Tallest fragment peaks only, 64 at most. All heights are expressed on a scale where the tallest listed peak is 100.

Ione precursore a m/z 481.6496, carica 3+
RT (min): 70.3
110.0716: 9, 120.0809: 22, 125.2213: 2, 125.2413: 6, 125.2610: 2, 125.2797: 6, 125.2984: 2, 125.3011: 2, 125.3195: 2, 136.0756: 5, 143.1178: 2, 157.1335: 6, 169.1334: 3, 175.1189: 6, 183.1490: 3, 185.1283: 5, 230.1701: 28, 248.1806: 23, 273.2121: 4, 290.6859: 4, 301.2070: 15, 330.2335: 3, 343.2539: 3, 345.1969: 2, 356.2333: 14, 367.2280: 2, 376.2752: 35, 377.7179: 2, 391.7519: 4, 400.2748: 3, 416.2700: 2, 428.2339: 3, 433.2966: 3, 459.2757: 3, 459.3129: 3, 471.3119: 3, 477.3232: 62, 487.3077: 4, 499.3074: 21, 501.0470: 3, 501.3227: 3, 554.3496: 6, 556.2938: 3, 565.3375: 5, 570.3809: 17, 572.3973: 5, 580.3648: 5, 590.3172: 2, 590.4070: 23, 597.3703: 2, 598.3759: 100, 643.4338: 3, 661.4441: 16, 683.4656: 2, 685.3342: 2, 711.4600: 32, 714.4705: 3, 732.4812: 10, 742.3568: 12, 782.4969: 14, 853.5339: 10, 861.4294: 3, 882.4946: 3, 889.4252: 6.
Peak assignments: y1 (376.2752), y2 (477.3232), y3 (590.4070), y4 (661.4441), y5 (732.4812), b1 (301.2070), b3 (499.3074), b4 (598.3759), b5 (711.4600), b6 (782.4969), b7 (853.5339), y2-H2O (459.3129), y3-H2O (572.3973), y4-H2O (643.4338), y5-H2O (714.4705), b4-H2O (580.3648), a1 (273.2121), a3 (471.3119), a4 (570.3809), a5 (683.4656), int(LA-CO) (157.1335), int(LA) (185.1283), whole tag (230.1701)
Proposed peptide: (+229.16)-APTVLAALTK(+229.16)
Chance of being right: 0.99
Other contenders: none
Precursor mass error: -0.3 ppm
Matched intensity: 68%
Measured neutral mass: 1441.927 Da

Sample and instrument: The sample was obtained from Gadus morhua. Recorded for this sample: material: liver. The digesting enzyme was trypsin. Instrument = Q Exactive; fragmentation = HCD.